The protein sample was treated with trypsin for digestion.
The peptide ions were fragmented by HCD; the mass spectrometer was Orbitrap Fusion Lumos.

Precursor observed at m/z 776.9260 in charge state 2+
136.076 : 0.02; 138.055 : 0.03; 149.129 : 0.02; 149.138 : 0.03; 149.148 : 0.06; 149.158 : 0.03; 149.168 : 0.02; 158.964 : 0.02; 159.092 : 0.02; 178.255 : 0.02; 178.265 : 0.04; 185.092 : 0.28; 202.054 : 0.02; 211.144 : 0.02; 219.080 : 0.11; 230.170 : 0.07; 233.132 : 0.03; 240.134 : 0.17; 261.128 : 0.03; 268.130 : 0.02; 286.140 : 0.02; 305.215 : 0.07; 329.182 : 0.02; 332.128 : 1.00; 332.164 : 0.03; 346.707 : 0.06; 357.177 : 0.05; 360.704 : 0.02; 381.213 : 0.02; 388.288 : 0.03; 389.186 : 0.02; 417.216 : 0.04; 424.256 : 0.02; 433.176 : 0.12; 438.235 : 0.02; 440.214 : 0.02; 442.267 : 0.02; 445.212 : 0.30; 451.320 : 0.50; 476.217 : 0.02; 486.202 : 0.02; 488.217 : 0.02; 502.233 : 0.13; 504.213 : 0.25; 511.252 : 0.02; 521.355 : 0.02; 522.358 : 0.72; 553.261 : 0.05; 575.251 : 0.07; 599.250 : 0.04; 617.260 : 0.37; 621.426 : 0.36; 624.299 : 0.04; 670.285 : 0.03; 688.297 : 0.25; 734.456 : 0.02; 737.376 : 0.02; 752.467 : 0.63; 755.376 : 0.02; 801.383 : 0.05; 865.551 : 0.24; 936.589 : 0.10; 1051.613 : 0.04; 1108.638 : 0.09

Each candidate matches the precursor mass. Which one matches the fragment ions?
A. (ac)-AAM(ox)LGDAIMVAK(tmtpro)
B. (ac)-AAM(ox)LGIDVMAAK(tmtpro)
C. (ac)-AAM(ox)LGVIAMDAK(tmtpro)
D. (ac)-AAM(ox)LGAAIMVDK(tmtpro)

A fits best. Number of matched b and y ions: 15 for A, 8 for B, 8 for C and 7 for D.

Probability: 99%
Labelled peaks: 185.092 (b2) | 219.080 (internal AM(ox)) | 233.132 (internal M(ox)L-CO) | 261.128 (internal M(ox)L) | 268.130 (b3-CH4SO) | 286.140 (internal LGD) | 305.215 (cleaved tag) | 332.128 (b3) | 332.164 (internal AM(ox)L) | 357.177 (internal LGDA) | 381.213 (b4-CH4SO) | 389.186 (internal AM(ox)LG) | 417.216 (a4) | 433.176 (internal M(ox)LGD) | 438.235 (b5-CH4SO) | 445.212 (b4) | 451.320 (y1) | 502.233 (b5) | 522.358 (y2) | 553.261 (b6-CH4SO) | 599.250 (b6-H2O) | 617.260 (b6) | 621.426 (y3) | 624.299 (b7-CH4SO) | 670.285 (b7-H2O) | 688.297 (b7) | 734.456 (y4-H2O) | 752.467 (y4) | 801.383 (b8) | 865.551 (y5) | 936.589 (y6) | 1051.613 (y7) | 1108.638 (y8)